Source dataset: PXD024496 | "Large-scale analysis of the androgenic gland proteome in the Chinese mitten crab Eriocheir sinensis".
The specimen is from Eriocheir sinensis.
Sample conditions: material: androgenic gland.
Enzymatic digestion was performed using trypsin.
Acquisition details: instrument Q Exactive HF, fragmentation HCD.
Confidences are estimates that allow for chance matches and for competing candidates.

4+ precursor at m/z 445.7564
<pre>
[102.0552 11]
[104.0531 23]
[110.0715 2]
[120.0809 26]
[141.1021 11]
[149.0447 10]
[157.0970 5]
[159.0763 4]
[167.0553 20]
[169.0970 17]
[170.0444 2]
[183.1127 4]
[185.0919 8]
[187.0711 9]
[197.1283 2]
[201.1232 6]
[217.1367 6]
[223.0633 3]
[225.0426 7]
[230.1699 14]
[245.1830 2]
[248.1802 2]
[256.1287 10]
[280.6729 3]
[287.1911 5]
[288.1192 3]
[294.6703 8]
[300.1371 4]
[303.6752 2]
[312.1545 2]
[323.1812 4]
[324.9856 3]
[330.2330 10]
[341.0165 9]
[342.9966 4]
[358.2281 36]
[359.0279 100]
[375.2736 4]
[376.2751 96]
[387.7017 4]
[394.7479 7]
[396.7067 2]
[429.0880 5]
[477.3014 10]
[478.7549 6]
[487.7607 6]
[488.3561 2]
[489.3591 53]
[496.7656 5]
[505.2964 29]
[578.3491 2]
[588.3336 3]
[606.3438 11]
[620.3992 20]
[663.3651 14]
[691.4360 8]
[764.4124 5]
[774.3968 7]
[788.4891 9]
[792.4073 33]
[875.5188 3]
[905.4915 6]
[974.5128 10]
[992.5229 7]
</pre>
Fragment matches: 102.0552: Imm-E, 104.0531: Imm-M, 120.0809: Imm-F, 141.1021: int. PA-CO, 157.0970: int. SP-CO, 159.0763: int. TG, 169.0970: int. PA, 183.1127: int. IS-H2O, 185.0919: int. SP, 187.0711: int. GE, 201.1232: int. IS, 230.1699: intact tag, 245.1830: y2++, 256.1287: int. SPA, 287.1911: b1+, 288.1192: int. TGE, 300.1371: int. PAM, 330.2330: a2+, 358.2281: b2+, 376.2751: y1+, 394.7479: y5++, 477.3014: a3+, 489.3591: y2+, 505.2964: b3+, 578.3491: a4+, 588.3336: b4-H2O+, 606.3438: b4+, 620.3992: y3+, 663.3651: b5+, 691.4360: y4+, 764.4124: a6+, 774.3968: b6-H2O+, 788.4891: y5+, 792.4073: b6+, 875.5188: y6+, 905.4915: b7+, 974.5128: b8-H2O+, 992.5229: b8+
Top candidate: [TMT6plex]-GAFTGEISPAMIK[TMT6plex]
Confidence: 99%
Modifications: a TMT 6/10/11-plex tag on the N-terminus and a TMT 6/10/11-plex tag on K13 | Chemical formula: C75[13C]8H136N16[15N]2O22S | Calculated monoisotopic mass: 1779.0006 Da | Error: -2.3 ppm | From protein: Triosephosphate isomerase (E2IQA7) | Protein positions: 72-84 | Observed mass: 1778.996 Da | Order taken from the database: none